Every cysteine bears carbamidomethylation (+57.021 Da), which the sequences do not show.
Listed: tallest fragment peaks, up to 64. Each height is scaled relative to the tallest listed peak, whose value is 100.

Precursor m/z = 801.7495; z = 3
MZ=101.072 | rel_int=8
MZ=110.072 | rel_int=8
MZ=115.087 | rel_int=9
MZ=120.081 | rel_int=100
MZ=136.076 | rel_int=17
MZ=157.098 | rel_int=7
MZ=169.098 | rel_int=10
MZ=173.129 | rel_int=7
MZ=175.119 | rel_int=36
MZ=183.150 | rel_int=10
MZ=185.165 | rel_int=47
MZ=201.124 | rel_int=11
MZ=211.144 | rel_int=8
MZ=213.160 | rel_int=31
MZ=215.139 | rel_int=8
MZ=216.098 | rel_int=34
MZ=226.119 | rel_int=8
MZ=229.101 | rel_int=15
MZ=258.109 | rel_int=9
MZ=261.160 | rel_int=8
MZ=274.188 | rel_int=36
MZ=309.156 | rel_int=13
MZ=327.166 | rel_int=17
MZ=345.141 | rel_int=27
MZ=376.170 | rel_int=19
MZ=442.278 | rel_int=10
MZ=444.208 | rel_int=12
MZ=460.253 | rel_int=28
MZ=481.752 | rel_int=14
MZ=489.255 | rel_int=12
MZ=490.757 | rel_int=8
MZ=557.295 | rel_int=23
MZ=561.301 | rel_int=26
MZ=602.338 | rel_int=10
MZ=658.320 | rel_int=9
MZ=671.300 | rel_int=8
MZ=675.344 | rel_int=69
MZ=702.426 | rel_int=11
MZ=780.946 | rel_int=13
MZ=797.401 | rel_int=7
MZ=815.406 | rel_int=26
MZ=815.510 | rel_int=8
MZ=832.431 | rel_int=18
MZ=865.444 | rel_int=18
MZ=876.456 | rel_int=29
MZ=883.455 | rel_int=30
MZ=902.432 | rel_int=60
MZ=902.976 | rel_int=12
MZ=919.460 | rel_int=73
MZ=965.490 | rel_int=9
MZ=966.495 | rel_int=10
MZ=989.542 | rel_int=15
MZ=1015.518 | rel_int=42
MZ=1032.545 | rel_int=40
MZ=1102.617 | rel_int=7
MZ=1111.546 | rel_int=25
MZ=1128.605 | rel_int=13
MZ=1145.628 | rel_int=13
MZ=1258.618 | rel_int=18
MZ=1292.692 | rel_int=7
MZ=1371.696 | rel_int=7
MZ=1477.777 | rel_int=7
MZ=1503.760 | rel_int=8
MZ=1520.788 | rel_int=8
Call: IVSQEPAGTPMFLLSR[Deamidated]NTGEVR
Conf.: very strong, 99%
Modifications: citrullination on R16; Monoisotopic mass: 2402.2264 Da; Error: +0.1 ppm; Intensity explained: 80%; Protein: Desmoglein-3 (DSG3, P32926); Taxon: Homo sapiens; Measured neutral mass: 2402.227 Da; Order taken from the database: I1-V2, S3-E5, P6-T9, P10-M11, G19-E20
Annotated peaks:
MZ=101.072 | rel_int=8 | annotation=imm Q
MZ=110.072 | rel_int=8 | annotation=?
MZ=115.087 | rel_int=9 | annotation=?
MZ=120.081 | rel_int=100 | annotation=imm F
MZ=136.076 | rel_int=17 | annotation=?
MZ=157.098 | rel_int=7 | annotation=?
MZ=169.098 | rel_int=10 | annotation=internal-PA
MZ=173.129 | rel_int=7 | annotation=internal-LS-CO
MZ=175.119 | rel_int=36 | annotation=y1
MZ=183.150 | rel_int=10 | annotation=?
MZ=185.165 | rel_int=47 | annotation=a2
MZ=201.124 | rel_int=11 | annotation=internal-LS
MZ=211.144 | rel_int=8 | annotation=?
MZ=213.160 | rel_int=31 | annotation=b2
MZ=215.139 | rel_int=8 | annotation=?
MZ=216.098 | rel_int=34 | annotation=internal-SQ
MZ=226.119 | rel_int=8 | annotation=internal-PAG
MZ=229.101 | rel_int=15 | annotation=internal-PM
MZ=258.109 | rel_int=9 | annotation=internal-QE
MZ=261.160 | rel_int=8 | annotation=internal-FL
MZ=274.188 | rel_int=36 | annotation=y2
MZ=309.156 | rel_int=13 | annotation=?
MZ=327.166 | rel_int=17 | annotation=internal-PAGT
MZ=345.141 | rel_int=27 | annotation=internal-SQE
MZ=376.170 | rel_int=19 | annotation=internal-PMF
MZ=442.278 | rel_int=10 | annotation=?
MZ=444.208 | rel_int=12 | annotation=internal-VSQE
MZ=460.253 | rel_int=28 | annotation=y4
MZ=481.752 | rel_int=14 | annotation=?
MZ=489.255 | rel_int=12 | annotation=internal-PMFL
MZ=490.757 | rel_int=8 | annotation=?
MZ=557.295 | rel_int=23 | annotation=b5
MZ=561.301 | rel_int=26 | annotation=y5
MZ=602.338 | rel_int=10 | annotation=internal-PMFLL
MZ=658.320 | rel_int=9 | annotation=y6-NH3
MZ=671.300 | rel_int=8 | annotation=?
MZ=675.344 | rel_int=69 | annotation=y6
MZ=702.426 | rel_int=11 | annotation=?
MZ=780.946 | rel_int=13 | annotation=?
MZ=797.401 | rel_int=7 | annotation=?
MZ=815.406 | rel_int=26 | annotation=y7-NH3
MZ=815.510 | rel_int=8 | annotation=?
MZ=832.431 | rel_int=18 | annotation=y7
MZ=865.444 | rel_int=18 | annotation=b9-H2O
MZ=876.456 | rel_int=29 | annotation=?
MZ=883.455 | rel_int=30 | annotation=b9
MZ=902.432 | rel_int=60 | annotation=y8-NH3
MZ=902.976 | rel_int=12 | annotation=?
MZ=919.460 | rel_int=73 | annotation=y8
MZ=965.490 | rel_int=9 | annotation=?
MZ=966.495 | rel_int=10 | annotation=?
MZ=989.542 | rel_int=15 | annotation=?
MZ=1015.518 | rel_int=42 | annotation=y9-NH3
MZ=1032.545 | rel_int=40 | annotation=y9
MZ=1102.617 | rel_int=7 | annotation=?
MZ=1111.546 | rel_int=25 | annotation=b11
MZ=1128.605 | rel_int=13 | annotation=y10-NH3
MZ=1145.628 | rel_int=13 | annotation=y10
MZ=1258.618 | rel_int=18 | annotation=b12
MZ=1292.692 | rel_int=7 | annotation=y11
MZ=1371.696 | rel_int=7 | annotation=b13
MZ=1477.777 | rel_int=7 | annotation=?
MZ=1503.760 | rel_int=8 | annotation=y13-NH3
MZ=1520.788 | rel_int=8 | annotation=y13

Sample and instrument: The sample comes from Homo sapiens. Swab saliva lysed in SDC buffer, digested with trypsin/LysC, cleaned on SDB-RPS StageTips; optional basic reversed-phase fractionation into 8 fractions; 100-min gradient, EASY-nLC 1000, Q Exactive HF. Recorded for this sample: material: saliva; clinical group: healthy; fraction: 2. Proteins were subjected to digestion with trypsin. Fragmentation: HCD.